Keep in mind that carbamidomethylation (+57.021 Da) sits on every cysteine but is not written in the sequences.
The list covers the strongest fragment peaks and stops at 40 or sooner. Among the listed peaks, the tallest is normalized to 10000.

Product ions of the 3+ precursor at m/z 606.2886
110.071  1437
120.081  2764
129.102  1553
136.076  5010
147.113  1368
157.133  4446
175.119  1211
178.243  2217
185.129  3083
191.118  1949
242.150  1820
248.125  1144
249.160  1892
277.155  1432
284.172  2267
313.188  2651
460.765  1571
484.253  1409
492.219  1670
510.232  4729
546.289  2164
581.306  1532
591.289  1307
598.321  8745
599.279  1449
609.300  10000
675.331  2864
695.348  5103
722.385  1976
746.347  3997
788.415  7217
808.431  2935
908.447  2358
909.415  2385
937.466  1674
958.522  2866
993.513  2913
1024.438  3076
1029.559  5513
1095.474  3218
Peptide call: (ac)-HASTAVIADYFDAEHK (prob. 0.80)
Precursor neutral mass: 1815.844 Da
Peak labels: 110.071 = imm. H | 120.081 = imm. F | 129.102 = y1-H2O | 136.076 = imm. Y | 147.113 = y1 | 157.133 = internal-IA-CO | 185.129 = internal-IA | 284.172 = y2 | 484.253 = y4 | 492.219 = b5-H2O | 510.232 = b5 | 581.306 = a6 | 591.289 = b6-H2O | 599.279 = y5 | 609.300 = b6 | 722.385 = b7 | 746.347 = y6 | 908.447 = b9 | 909.415 = y7 | 1024.438 = y8 | 1095.474 = y9

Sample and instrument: Material from Prevotella intermedia ATCC 25611 = DSM 20706 was analysed. Sample conditions: strain: ATCC 25611. The enzyme used for digestion was trypsin. Instrument used: Orbitrap Fusion Lumos. Fragmentation used: HCD.